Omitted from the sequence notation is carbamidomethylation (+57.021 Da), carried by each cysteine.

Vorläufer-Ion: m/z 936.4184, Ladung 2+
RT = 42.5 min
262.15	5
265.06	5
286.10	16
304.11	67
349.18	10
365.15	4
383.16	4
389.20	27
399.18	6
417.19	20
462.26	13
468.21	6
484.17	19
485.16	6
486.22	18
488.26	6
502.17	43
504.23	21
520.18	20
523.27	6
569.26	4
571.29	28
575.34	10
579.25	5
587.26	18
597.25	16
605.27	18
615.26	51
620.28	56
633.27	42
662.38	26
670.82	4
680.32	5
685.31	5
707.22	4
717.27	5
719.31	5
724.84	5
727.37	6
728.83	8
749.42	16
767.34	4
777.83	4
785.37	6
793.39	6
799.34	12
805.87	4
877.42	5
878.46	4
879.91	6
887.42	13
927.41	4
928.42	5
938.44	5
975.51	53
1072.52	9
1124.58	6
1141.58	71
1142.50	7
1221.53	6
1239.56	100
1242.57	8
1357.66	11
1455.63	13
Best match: TSDISEPS(+79.97)PESSILSSR
Confidence in the match: 0.99
Close rivals: n/a
Modified residues: phosphorylation on S8; Monoisotopic mass: 1870.8197 Da; Matched intensity: 75%; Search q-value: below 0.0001
Labelled peaks: y(11) at 1239.56; y(11)-H3PO4 at 1141.58; b(3) at 304.11; y(11)^2 at 620.28; y(9) at 975.51; b(6)-H2O at 615.26; b(6) at 633.27; y(11)-H3PO4^2 at 571.29; a(4) at 389.20; y(6) at 662.38; b(5) at 504.23; b(4) at 417.19; b(5)-H2O at 486.22; a(6) at 605.27; y(7) at 749.42; b(3)-H2O at 286.10; parent-H3PO4^2 at 887.42; y(4) at 462.26; y(13) at 1455.63; b(8)-H3PO4 at 799.34; y(13)-H3PO4 at 1357.66; y(3) at 349.18; y(5) at 575.34; y(10) at 1142.50; b(4)-H2O at 399.18; y(9)^2 at 488.26; y(15)-H3PO4^2 at 793.39; y(11)-H2O at 1221.53; y(2) at 262.15; int(PS(+79.97)) at 265.06; y(13)-H2O^2 at 719.31; parent-H2O^2 at 927.41; y(8) at 878.46

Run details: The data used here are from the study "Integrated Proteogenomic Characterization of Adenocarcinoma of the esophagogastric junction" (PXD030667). Sample species: Homo sapiens. The digest was prepared with trypsin. Acquisition was done on autoflex.